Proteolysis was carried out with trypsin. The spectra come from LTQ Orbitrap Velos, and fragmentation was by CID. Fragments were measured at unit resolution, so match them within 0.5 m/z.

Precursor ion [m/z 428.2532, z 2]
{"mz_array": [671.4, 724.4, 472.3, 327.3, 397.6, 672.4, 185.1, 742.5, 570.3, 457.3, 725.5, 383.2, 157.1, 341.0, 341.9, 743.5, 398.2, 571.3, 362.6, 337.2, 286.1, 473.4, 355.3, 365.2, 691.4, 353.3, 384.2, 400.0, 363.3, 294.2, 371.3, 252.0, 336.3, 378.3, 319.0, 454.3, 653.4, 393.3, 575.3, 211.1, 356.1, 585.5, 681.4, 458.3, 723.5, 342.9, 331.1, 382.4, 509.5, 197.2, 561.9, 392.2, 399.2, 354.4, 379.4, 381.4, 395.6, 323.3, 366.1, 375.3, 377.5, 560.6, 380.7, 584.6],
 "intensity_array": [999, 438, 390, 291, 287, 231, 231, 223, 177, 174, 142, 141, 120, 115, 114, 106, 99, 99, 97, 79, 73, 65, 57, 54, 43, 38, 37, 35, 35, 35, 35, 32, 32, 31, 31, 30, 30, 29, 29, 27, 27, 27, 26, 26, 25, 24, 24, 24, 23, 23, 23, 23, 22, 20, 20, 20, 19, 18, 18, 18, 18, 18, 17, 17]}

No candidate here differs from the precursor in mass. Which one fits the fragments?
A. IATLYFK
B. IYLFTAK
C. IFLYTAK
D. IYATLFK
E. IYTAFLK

A. b and y ions with a match: 11 for A, 3 for B, 3 for C, 4 for D and 3 for E.

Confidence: 95%
What each peak is:
* 157.1 = a2
* 185.1 = b2
* 286.1 = b3
* 294.2 = y2
* 327.3 = y5-H2O^2
* 371.3 = a4
* 457.3 = y3
* 458.3 = y3+i
* 570.3 = y4
* 653.4 = y5-H2O
* 671.4 = y5
* 672.4 = y5+i
* 681.4 = a6
* 691.4 = b6-H2O
* 724.4 = y6-H2O
* 725.5 = y6-H2O+i
* 742.5 = y6
* 743.5 = y6+i